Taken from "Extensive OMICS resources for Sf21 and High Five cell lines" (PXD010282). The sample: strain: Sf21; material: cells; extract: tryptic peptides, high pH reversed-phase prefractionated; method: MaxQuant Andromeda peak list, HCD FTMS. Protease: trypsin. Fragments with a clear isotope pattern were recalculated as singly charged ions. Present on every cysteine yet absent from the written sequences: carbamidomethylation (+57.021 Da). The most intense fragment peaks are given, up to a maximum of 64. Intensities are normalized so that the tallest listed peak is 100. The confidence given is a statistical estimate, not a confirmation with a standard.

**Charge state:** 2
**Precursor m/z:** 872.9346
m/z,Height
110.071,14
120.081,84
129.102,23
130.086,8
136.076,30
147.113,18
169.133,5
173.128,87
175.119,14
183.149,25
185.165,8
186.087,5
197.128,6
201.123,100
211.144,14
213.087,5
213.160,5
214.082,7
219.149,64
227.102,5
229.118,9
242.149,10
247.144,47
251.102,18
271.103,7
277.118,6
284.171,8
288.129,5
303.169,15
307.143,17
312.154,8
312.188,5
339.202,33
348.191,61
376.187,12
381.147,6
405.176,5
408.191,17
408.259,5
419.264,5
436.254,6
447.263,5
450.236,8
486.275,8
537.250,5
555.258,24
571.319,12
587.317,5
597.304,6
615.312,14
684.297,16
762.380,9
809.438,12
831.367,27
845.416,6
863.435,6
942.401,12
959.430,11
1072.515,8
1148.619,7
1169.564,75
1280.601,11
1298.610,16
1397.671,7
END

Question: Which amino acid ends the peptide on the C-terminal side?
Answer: Residue: lysine (K).

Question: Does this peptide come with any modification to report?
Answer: Negative.

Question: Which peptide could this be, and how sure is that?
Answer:
#1 TVFVEPLQFEFTCK: 99%

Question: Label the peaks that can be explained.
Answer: imm. F at 120.081; y1-H2O at 129.102; y1-NH3 at 130.086; y1 at 147.113; a2 at 173.128; internal PL-CO at 183.149; b2 at 201.123; internal PL at 211.144; internal VF-CO at 219.149; internal EP at 227.102; internal VE at 229.118; internal LQ at 242.149; internal VF at 247.144; internal FE at 277.118; y2 at 307.143; internal PLQ at 339.202; b3 at 348.191; internal FVE at 376.187; internal QFE at 405.176; y3 at 408.191; a4 at 419.264; b4 at 447.263; y4-H2O at 537.250; y4 at 555.258; internal PLQFE at 615.312; y5 at 684.297; internal PLQFEF at 762.380; y6 at 831.367; y7-NH3 at 942.401; y7 at 959.430; y8 at 1072.515; y9 at 1169.564; y10-H2O at 1280.601; y10 at 1298.610; y11 at 1397.671